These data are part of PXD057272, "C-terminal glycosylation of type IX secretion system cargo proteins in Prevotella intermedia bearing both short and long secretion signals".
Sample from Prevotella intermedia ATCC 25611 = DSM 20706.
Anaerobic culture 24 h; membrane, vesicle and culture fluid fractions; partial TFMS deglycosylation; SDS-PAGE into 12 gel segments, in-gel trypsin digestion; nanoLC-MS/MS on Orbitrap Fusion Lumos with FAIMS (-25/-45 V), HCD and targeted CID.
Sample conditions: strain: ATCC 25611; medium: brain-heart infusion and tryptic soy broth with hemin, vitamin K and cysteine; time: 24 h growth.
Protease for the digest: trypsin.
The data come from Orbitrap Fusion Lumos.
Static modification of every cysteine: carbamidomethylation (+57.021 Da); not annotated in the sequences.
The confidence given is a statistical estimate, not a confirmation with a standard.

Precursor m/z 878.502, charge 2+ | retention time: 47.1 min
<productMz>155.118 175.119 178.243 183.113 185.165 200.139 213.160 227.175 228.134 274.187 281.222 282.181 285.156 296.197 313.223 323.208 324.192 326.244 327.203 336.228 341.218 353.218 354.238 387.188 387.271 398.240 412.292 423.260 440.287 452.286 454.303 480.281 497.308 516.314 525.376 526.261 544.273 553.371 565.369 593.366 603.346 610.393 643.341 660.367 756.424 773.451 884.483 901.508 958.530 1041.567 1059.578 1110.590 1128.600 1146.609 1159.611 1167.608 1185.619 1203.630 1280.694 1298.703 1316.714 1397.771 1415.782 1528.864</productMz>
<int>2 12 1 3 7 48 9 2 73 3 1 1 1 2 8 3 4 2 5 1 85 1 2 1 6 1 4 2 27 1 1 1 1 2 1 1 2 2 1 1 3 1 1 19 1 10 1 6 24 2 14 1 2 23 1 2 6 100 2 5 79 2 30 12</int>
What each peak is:
| m/z | ion |
|---|---|
| 175.12 | y1+ |
| 274.19 | y2+ |
| 387.27 | y3+ |
| 516.31 | y4+ |
| 603.35 | y5+ |
| 660.37 | y6+ |
| 773.45 | y7+ |
| 901.51 | y8+ |
| 958.53 | y9+ |
| 1059.58 | y10+ |
| 1146.61 | y11+ |
| 1203.63 | y12+ |
| 1316.71 | y13+ |
| 1415.78 | y14+ |
| 1528.86 | y15+ |
| 228.13 | b2+ |
| 341.22 | b3+ |
| 440.29 | b4+ |
| 553.37 | b5+ |
| 610.39 | b6+ |
| 643.34 | y6-NH3+ |
| 756.42 | y7-NH3+ |
| 884.48 | y8-NH3+ |
| 1041.57 | y10-H2O+ |
| 1128.60 | y11-H2O+ |
| 1185.62 | y12-H2O+ |
| 1298.70 | y13-H2O+ |
| 1397.77 | y14-H2O+ |
| 323.21 | b3-H2O+ |
| 324.19 | b3-NH3+ |
| 423.26 | b4-NH3+ |
| 593.37 | b6-NH3+ |
| 200.14 | a2+ |
| 313.22 | a3+ |
| 412.29 | a4+ |
| 525.38 | a5+ |
| 185.17 | int. LV-CO |
| 213.16 | int. LV |
| 227.18 | int. IL |
| 326.24 | int. ILV |
| 387.19 | int. IGSE |
Likeliest peptide: NILVIGSTGQIGSELVR
ID confidence: 99%
Calculated monoisotopic mass: 1754.9890 Da
Intensity explained: 94%
Cleavages seen: 15 of 16
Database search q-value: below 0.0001
Residues the ladder does not order: N1-I2